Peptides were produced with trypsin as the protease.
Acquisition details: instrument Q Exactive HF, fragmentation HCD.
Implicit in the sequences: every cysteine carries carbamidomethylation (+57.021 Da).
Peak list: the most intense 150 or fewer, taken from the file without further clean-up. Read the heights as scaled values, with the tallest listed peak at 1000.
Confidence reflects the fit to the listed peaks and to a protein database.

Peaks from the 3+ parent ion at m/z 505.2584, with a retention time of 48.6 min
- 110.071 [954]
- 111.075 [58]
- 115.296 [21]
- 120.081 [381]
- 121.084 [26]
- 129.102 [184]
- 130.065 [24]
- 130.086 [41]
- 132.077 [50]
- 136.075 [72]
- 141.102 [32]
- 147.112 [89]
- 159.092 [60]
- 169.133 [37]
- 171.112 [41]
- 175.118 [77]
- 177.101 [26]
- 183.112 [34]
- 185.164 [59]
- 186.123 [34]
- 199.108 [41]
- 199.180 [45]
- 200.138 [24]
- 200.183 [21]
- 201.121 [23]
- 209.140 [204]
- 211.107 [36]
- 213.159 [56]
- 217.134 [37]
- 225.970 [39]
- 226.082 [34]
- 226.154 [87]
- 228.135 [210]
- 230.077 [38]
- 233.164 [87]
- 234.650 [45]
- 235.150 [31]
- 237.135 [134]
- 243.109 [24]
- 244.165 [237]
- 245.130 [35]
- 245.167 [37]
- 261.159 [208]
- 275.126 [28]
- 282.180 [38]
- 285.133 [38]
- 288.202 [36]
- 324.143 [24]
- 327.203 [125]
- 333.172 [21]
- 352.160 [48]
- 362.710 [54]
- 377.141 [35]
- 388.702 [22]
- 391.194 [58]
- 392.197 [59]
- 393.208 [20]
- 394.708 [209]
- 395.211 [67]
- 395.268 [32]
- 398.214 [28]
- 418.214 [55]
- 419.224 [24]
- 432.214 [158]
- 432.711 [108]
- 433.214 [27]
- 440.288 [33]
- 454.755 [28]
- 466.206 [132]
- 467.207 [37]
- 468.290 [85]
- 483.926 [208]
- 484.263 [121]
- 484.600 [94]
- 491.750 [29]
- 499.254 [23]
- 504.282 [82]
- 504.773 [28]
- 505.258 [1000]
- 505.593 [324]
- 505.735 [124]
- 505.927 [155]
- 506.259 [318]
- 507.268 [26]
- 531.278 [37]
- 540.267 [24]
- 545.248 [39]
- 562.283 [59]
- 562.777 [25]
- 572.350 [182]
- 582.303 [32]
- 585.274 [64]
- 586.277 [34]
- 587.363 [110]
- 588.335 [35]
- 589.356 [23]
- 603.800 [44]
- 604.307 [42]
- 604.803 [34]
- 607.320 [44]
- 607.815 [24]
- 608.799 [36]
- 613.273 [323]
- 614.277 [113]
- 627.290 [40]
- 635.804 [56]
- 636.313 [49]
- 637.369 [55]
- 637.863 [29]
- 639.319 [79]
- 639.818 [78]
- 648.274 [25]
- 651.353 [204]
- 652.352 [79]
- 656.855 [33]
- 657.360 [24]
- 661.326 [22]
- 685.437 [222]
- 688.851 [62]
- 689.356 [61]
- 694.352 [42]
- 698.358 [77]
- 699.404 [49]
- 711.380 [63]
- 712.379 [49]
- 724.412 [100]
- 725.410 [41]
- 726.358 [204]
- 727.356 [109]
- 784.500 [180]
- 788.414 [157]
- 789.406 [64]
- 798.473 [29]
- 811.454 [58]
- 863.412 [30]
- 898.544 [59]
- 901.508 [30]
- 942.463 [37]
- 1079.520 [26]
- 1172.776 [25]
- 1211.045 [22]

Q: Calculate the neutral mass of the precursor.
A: 1512.753 Da, found by subtracting 1.00728 from the m/z and multiplying the difference by 3.

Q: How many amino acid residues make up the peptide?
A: Residue count: 12.

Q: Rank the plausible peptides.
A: HVDNFLHFLM[Oxidation]PK, confident, 99%

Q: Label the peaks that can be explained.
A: 147.112: y1, 244.165: y2, 391.194: y3, 651.353: y5, 788.414: y6, 394.708: y6++, 901.508: y7, 639.319: y10++, 688.851: y11++, 237.135: b2, 352.160: b3, 466.206: b4, 613.273: b5, 726.358: b6, 863.412: b7, 432.214: b7++, 562.283: b9++, 635.804: b10++, 129.102: y1-H2O, 130.086: y1-NH3, 226.154: y2-H2O, 327.203: y3-CH4SO, 440.288: y4-CH4SO, 724.412: y6-CH4SO, 362.710: y6-CH4SO++, 607.320: y10-CH4SO++, 656.855: y11-CH4SO++, 627.290: b10-NH3++, 209.140: a2, 585.274: a5, 698.358: a6, 483.926: precursor-CH4SO+++, 499.254: precursor-H2O+++, 505.258: precursor+++, 230.077: int. DN, 233.164: int. FL-CO, 261.159: int. FL, 285.133: int. HF, 110.071: imm H, 120.081: imm F, 111.075: imm H iso1, 121.084: imm F iso1, 245.167: y2 iso1, 395.211: y6++ iso1, 467.207: b4 iso1, 484.263: precursor-CH4SO+++ iso1, 484.600: precursor-CH4SO+++ iso2, 505.593: precursor+++ iso1, 505.927: precursor+++ iso2, 586.277: a5 iso1, 614.277: b5 iso1, 639.818: y10++ iso1, 652.352: y5 iso1, 657.360: y11-CH4SO++ iso1, 689.356: y11++ iso1, 725.410: y6-CH4SO iso1, 727.356: b6 iso1

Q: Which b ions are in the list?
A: b2, b3, b4, b5, b6, b7, b9 and b10.

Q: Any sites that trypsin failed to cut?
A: Zero.